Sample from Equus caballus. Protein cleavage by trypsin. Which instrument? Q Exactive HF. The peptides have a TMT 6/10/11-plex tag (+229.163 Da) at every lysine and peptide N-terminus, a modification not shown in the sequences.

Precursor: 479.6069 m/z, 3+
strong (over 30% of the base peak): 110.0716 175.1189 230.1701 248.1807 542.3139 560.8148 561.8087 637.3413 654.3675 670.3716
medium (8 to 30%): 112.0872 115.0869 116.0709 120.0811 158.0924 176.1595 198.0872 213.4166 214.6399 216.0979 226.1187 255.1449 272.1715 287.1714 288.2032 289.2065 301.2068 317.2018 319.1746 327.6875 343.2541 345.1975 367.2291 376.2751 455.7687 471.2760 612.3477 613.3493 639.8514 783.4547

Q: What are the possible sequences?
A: SPGAAGLPERPR, 0.99

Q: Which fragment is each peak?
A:
112.0872: immonium R-NH3
158.0924: y1-NH3
175.1189: y1
214.6399: y3(2+)
226.1187: PGA internal
230.1701: whole tag
255.1449: y2-NH3
272.1715: y2
289.2065: a1
317.2018: b1
319.1746: y5-NH3(2+)
327.6875: y5(2+)
471.2760: b3
542.3139: b4
560.8148: y11(2+)
613.3493: b5
637.3413: y5-NH3
654.3675: y5
670.3716: b6
783.4547: b7

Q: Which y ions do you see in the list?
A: y1, y2, y3, y5 and y11.